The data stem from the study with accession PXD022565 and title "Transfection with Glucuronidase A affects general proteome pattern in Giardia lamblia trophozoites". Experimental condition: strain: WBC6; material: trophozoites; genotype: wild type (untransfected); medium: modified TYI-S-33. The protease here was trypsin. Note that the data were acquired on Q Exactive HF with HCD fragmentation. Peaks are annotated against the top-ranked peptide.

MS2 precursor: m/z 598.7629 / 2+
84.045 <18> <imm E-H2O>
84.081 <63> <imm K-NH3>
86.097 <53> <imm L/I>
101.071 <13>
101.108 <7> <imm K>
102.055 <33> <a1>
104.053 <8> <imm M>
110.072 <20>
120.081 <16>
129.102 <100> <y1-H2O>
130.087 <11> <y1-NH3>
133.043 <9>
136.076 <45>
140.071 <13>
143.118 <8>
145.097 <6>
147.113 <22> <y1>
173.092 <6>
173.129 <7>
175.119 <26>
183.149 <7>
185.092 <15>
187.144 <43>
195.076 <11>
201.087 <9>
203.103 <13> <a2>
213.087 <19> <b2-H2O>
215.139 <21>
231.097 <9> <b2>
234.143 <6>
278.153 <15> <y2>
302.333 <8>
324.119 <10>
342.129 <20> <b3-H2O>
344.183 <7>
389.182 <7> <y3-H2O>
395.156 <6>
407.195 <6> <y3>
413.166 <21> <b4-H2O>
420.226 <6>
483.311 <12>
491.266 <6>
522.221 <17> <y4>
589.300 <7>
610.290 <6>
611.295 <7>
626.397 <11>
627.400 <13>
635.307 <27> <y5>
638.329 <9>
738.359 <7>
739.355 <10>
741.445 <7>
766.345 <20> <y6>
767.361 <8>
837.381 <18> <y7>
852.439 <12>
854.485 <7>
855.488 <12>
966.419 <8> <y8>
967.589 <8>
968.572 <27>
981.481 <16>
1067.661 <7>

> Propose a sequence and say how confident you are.
  ETEAMLDEMK - 99%

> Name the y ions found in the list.
y1, y2, y3, y4, y5, y6, y7 and y8.

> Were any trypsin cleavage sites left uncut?
The peptide contains none.

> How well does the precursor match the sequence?
A theoretical m/z of 598.7623 puts the error at +1.0 ppm.

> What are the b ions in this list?
b2.